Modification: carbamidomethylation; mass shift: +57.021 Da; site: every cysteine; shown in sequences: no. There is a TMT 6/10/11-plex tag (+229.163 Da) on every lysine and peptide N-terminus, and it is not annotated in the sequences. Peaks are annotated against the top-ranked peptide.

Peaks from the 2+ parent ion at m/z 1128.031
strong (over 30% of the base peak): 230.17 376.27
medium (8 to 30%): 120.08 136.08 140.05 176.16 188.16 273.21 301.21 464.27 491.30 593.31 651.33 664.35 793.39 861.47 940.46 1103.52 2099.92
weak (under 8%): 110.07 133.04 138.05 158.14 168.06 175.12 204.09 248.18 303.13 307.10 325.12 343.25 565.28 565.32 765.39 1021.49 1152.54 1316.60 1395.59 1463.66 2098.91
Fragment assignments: 376.27 = y1, 491.30 = y2, 651.33 = y3, 861.47 = y5, 1021.49 = y6, 1152.54 = y7, 301.21 = b1, 464.27 = b2, 593.31 = b3, 664.35 = b4, 793.39 = b5, 940.46 = b6, 1103.52 = b7, 273.21 = a1, 565.32 = a3, 765.39 = a5, 120.08 = Imm-F, 133.04 = Imm-C(cam), 136.08 = Imm-Y, 230.17 = intact tag
First choice: AYEAEFYMCPLCDK (near certain)
Modifications: only the fixed ones
Bond coverage: 12 of 13
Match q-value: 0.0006
From protein: Anoctamin (NEMVEDRAFT_v1g30680, A7RKU9)
Residues: 280-293

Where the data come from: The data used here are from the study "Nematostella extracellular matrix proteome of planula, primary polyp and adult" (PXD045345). Sample: Nematostella vectensis. Conditions of this sample: material: decellularized mesoglea (extracellular matrix). Proteins were digested with trypsin. Recorded on Q Exactive.